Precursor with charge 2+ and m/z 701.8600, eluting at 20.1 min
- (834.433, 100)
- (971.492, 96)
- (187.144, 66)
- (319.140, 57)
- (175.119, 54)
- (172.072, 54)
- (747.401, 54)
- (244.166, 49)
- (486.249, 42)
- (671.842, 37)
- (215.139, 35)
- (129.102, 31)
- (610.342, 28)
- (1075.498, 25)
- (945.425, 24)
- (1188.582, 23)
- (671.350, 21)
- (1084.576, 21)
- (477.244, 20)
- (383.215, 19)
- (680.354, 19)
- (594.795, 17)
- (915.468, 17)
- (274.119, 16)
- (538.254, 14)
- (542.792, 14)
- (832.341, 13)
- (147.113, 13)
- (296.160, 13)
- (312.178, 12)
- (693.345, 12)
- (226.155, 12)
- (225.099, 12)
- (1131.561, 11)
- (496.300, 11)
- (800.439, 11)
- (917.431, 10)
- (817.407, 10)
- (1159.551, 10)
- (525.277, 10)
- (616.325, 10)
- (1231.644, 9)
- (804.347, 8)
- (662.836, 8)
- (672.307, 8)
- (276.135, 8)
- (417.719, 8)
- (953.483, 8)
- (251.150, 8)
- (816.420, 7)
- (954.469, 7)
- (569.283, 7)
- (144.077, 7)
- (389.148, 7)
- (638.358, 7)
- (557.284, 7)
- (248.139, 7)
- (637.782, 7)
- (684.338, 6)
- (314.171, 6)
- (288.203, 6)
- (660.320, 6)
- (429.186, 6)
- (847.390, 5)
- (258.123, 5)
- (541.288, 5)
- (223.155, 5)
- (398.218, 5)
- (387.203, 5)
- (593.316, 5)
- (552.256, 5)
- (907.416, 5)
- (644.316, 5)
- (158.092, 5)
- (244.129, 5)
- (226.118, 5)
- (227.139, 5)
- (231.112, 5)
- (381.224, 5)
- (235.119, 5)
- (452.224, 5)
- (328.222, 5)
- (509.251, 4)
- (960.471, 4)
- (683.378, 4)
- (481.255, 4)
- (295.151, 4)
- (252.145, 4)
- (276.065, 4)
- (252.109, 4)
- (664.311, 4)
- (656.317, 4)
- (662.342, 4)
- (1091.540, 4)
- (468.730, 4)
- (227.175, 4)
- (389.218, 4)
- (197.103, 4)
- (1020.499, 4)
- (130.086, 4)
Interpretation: (carb)-QFLHSHNIAHR (prob. 0.99)
Elemental formula: C61H91N23O16 | Intensity explained: 52%
Peak labels: 144.077: a1, 158.092: y1-NH3, 172.072: b1, 175.119: y1, 197.103: internal-HS-CO, 223.155: internal-LH-CO, 225.099: internal-HS, 251.150: internal-LH, 252.109: internal-HN, 295.151: y2-NH3, 312.178: y2, 319.140: b2, 383.215: y3, 398.218: internal-FLH, 417.719: y7++, 452.224: internal-SHNI, 477.244: y8-H2O++, 486.249: y8++, 496.300: y4, 541.288: a4, 542.792: y9++, 552.256: b4-NH3, 569.283: b4, 593.316: y5-NH3, 610.342: y5, 616.325: y10++, 656.317: b5, 693.345: prec-NH3++, 747.401: y6, 816.420: y7-H2O, 817.407: y7-NH3, 834.433: y7, 907.416: b7, 953.483: y8-H2O, 954.469: y8-NH3, 971.492: y8, 1020.499: b8, 1084.576: y9, 1091.540: b9, 1231.644: y10

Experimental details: Origin (species): Homo sapiens. Experimental condition: clinical group: histologically normal; time: adult; material: natural killer cells; extract: basic reversed-phase peptide fractionation; method: basic reversed-phase fractionation, LTQ Orbitrap Elite; fraction: 09. Precursors were fragmented using HCD.